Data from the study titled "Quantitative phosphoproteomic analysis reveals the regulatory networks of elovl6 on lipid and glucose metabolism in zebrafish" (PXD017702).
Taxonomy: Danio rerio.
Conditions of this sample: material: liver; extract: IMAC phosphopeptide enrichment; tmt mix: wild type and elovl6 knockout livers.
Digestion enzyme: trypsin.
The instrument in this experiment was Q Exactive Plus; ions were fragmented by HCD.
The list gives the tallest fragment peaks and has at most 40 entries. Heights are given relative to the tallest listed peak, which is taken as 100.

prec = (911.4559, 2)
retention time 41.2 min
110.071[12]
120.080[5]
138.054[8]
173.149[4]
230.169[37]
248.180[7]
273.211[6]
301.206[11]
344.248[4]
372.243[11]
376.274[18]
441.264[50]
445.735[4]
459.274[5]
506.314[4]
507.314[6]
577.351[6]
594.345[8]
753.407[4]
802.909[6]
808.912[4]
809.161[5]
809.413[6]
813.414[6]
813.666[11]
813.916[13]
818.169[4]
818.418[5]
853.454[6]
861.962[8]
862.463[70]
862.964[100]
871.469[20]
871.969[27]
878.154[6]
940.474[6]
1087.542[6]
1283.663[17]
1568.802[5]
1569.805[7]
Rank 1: [+229.1629]-AAS[+79.9663]PVFSC[+57.0215]VSMK[+229.1629]
How sure: 0.99
Runners-up: none
Theoretical neutral mass: 1820.8972 Da
Mass error: +0.0 ppm
Share of listed intensity explained: 65%
Cleavages seen: 8 of 11
Neutral mass: 1820.897 Da
Residues whose order the peaks leave open: P4-V5, S7-V9
Ions assigned:
p-H3PO4++ 13C 862.964
p-H3PO4++ 862.463
b3-H3PO4 441.264
intact tag 230.169
y1 376.274
y9 1283.663
b1 301.206
b2 372.243
y3 594.345
y6 940.474
y7 1087.542
a1 273.211
y2 507.314
imm F 120.080
a2 344.248